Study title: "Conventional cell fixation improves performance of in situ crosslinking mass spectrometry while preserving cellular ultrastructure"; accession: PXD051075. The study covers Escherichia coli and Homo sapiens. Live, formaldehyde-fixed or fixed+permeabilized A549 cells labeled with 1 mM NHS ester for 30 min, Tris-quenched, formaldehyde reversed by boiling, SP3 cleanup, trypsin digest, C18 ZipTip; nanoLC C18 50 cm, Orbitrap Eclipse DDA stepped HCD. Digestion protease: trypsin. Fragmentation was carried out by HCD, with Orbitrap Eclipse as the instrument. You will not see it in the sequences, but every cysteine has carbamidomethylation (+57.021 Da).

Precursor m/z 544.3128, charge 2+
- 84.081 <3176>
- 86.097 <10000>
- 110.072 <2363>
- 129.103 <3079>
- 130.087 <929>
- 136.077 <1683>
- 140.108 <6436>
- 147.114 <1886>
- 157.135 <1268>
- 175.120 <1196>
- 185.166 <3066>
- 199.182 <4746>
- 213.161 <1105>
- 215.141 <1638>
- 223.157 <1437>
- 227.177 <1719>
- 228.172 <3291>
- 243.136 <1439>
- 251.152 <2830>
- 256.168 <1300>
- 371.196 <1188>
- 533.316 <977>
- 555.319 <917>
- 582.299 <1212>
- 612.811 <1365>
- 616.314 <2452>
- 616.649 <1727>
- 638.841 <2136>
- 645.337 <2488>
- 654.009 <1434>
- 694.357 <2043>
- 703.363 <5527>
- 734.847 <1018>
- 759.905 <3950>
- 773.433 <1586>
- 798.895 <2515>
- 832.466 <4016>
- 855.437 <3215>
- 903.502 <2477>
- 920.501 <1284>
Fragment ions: 147.114: y1 +K | 533.316: y4 +K(prop)AM | 832.466: y7 +DAL | 903.502: y8 +A | 256.168: b2 +K(prop)A | 371.196: b3 +D | 555.319: b5 +AL | 129.103: y1-H2O | 130.087: y1-NH3 | 157.135: a1 | 228.172: a2 | 84.081: imm. K-NH3 | 86.097: imm. L/I
Ranked matches:
1. K(prop)ADALK(prop)AMK	90%
Mods: propionylation on K1 and propionylation on K6 | Elemental formula: C48H86N12O14S | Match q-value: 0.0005 | From protein: THO complex subunit 4 (ALYREF, Q86V81) | Protein's organism: Homo sapiens | Precursor neutral mass: 1086.611 Da